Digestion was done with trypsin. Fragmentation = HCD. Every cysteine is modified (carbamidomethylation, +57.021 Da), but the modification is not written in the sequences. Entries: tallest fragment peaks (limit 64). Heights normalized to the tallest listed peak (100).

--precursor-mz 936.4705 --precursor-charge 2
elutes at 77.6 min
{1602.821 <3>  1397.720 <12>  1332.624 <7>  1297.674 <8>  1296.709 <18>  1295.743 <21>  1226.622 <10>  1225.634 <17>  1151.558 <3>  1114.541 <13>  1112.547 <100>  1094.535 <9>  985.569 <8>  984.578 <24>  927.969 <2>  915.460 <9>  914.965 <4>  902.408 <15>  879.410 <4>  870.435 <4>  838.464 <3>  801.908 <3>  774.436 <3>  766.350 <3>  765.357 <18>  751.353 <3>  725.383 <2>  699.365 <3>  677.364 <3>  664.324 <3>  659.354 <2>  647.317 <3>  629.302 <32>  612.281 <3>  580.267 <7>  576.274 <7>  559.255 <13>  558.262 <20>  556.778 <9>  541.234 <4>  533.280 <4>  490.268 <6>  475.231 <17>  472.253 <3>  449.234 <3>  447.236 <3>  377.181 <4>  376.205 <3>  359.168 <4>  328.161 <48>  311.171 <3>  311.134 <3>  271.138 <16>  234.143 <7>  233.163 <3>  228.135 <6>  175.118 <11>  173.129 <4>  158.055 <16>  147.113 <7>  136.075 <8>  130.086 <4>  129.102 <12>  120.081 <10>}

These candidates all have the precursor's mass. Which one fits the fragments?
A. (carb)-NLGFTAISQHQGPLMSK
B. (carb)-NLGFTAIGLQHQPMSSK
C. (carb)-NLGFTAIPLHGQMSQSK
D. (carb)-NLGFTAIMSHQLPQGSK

C = (carb)-NLGFTAIPLHGQMSQSK. Matched b and y ions stand at 14 for A, 13 for B, 17 for C and 14 for D.

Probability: 99%
Peak annotations:
  120.081 immonium F
  129.102 y1-H2O
  130.086 y1-NH3
  147.113 y1
  158.055 b1
  234.143 y2
  271.138 b2
  311.134 b3-NH3
  328.161 b3
  377.181 int(GFTA)
  447.236 a4
  449.234 y4
  475.231 b4
  533.280 int(PLHGQ)
  556.778 y10++
  558.262 b5-H2O
  559.255 b5-NH3
  576.274 b5
  580.267 y5
  629.302 b6-H2O
  647.317 b6
  664.324 int(PLHGQM)
  699.365 y13++
  765.357 y7
  902.408 y8
  927.969 parent-NH3++
  1094.535 y10-H2O
  1112.547 y10
  1225.634 y11
  1397.720 y13